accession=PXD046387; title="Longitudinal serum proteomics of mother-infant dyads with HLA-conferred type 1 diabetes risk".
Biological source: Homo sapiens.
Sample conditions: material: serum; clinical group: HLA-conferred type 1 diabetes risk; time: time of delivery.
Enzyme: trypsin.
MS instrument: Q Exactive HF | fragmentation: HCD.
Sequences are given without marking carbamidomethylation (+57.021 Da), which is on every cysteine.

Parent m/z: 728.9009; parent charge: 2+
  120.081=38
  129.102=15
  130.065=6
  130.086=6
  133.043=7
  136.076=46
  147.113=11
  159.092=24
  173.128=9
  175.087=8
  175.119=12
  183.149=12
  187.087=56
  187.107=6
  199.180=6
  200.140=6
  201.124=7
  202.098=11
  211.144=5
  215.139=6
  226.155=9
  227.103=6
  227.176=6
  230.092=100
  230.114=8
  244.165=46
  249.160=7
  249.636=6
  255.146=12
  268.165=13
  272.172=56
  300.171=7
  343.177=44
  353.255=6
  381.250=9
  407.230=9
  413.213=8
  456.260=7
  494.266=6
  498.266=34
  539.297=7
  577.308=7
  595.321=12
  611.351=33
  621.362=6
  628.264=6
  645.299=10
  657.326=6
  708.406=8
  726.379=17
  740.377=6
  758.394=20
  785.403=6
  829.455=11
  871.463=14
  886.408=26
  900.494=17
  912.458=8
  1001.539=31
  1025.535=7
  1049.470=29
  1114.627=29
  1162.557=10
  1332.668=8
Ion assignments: 147.11 y1, 244.17 y2, 407.23 y3, 621.36 y5, 829.46 y7, 900.49 y8, 1001.54 y9, 1114.63 y10, 230.09 b1, 343.18 b2, 456.26 b3, 129.10 y1-H2O, 130.09 y1-NH3, 226.16 y2-H2O, 539.30 b4-H2O, 202.10 a1, 136.08 imm Y, 159.09 imm W
Suggested sequence: (carb)-WILTAAHTLYPK, 0.70 / (carb)-WILTAAHTIYPK, 0.15
Neutral mass: 1455.787 Da